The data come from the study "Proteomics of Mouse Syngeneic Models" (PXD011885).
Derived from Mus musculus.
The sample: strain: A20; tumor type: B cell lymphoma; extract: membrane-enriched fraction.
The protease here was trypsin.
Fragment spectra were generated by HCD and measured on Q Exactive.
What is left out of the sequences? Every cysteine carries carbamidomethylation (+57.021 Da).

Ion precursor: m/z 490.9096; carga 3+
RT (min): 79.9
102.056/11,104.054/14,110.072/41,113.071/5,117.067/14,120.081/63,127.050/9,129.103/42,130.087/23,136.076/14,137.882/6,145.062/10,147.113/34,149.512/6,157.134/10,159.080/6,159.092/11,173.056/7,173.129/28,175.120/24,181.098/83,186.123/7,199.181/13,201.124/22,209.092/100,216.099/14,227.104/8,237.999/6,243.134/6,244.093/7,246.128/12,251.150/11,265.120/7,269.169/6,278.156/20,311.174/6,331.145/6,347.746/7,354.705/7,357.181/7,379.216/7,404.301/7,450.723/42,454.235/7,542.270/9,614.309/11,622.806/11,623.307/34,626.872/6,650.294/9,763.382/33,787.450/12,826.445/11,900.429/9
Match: EPGSSLHLEGWMK (0.99)
Elemental formula: C65H99N17O20S
Error: +6.6 ppm
Explained intensity: 44%
Bond coverage: 6 of 12
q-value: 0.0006
Taxon: Mus musculus
Precursor neutral mass: 1469.707 Da
Fragment matches: 102.056 -> a1; 104.054 -> immonium M; 110.072 -> immonium H; 129.103 -> y1-H2O; 130.087 -> y1-NH3; 147.113 -> y1; 159.092 -> immonium W; 209.092 -> b2-H2O; 227.104 -> b2; 278.156 -> y2; 450.723 -> y7^2+; 542.270 -> y9-NH3^2+; 622.806 -> y11^2+; 650.294 -> y5; 763.382 -> y6; 900.429 -> y7